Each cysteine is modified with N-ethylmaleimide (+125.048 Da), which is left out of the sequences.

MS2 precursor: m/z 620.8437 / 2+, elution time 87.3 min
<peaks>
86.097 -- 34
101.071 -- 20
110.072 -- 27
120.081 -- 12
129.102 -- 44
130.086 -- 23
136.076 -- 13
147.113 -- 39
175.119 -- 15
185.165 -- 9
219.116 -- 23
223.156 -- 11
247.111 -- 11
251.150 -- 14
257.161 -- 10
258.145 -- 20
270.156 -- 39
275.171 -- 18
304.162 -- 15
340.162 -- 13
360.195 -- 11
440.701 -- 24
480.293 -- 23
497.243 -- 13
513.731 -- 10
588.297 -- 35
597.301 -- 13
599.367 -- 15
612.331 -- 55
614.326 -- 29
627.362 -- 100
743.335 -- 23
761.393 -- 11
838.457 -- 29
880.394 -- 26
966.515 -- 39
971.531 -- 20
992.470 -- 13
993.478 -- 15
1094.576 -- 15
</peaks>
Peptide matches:
1. (ac)-ARPIFPNQQK [99%]
PTMs: acetylation on the N-terminus
Chemical formula: C56H89N17O15
Theoretical neutral mass: 1239.6724 Da
Error: +0.4 ppm
Bond coverage: 6 of 9
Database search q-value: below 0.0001
From protein: Membrane-associated protein Hem (Hem, P55162)
Protein positions: 2-11
Species: Drosophila melanogaster
Neutral mass: 1239.673 Da
Peaks accounted for: 86.097 = imm L/I, 101.071 = imm Q, 120.081 = imm F, 129.102 = y1-H2O+, 130.086 = y1-NH3+, 147.113 = y1+, 257.161 = y2-H2O+, 258.145 = y2-NH3+, 270.156 = b2+, 275.171 = y2+, 340.162 = int PNQ, 480.293 = b4+, 597.301 = y5-NH3+, 599.367 = a5+, 612.331 = prec-NH3++, 614.326 = y5+, 627.362 = b5+, 761.393 = y6+, 838.457 = b7+, 966.515 = b8+, 971.531 = y8+, 1094.576 = b9+

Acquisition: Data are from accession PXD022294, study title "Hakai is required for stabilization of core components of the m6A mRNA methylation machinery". Sample: Drosophila melanogaster. Recorded for this sample: strain: S2R+; material: cells; genotype: control knockdown (lacZ dsRNA). enzyme=trypsin. How were the spectra acquired? On Q Exactive Plus, using HCD.